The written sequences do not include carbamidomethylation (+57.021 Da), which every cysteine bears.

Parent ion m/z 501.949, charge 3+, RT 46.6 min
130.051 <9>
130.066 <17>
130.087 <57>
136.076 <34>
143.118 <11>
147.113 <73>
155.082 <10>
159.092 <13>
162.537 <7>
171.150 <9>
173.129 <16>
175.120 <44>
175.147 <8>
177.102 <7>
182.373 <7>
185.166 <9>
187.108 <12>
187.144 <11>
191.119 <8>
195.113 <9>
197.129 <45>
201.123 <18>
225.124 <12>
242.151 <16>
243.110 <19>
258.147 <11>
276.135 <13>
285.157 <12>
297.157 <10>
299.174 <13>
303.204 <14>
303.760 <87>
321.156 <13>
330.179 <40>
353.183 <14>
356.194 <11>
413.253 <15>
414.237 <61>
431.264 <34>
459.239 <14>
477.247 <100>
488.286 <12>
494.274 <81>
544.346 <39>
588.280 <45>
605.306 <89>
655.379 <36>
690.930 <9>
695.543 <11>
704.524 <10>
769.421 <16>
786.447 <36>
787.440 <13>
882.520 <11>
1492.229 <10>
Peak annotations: 147.113 -> y(1); 303.204 -> y(3); 431.264 -> y(4); 544.346 -> y(5); 786.447 -> y(7); 330.179 -> b(4); 477.247 -> b(5); 605.306 -> b(6); 130.087 -> y(1)-17; 413.253 -> y(4)-18; 414.237 -> y(4)-17; 655.379 -> y(6)-17; 769.421 -> y(7)-17; 459.239 -> b(5)-18; 588.280 -> b(6)-17; 242.151 -> internal-QL; 243.110 -> internal-NQ; 276.135 -> internal-FQ; 285.157 -> internal-QGV; 299.174 -> internal-LQG; 356.194 -> internal-QLN
Potential peptides:
- KGSGFQLNQLQGVK	0.99
Modified residues: none
Monoisotopic mass: 1502.8205 Da
Share of listed intensity explained: 55%
Bonds covered: 8 of 13
Measured neutral mass: 1502.825 Da
Order not fixed by the main ion series: K1-G4, N8-Q9, G12-V13

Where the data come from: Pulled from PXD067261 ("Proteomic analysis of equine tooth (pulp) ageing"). The biological source of the sample is Equus caballus. Recorded for this sample: material: dental pulp of cheek tooth; extract: guanidine hydrochloride extract. Digestion protease: trypsin. Data were collected on Q Exactive HF.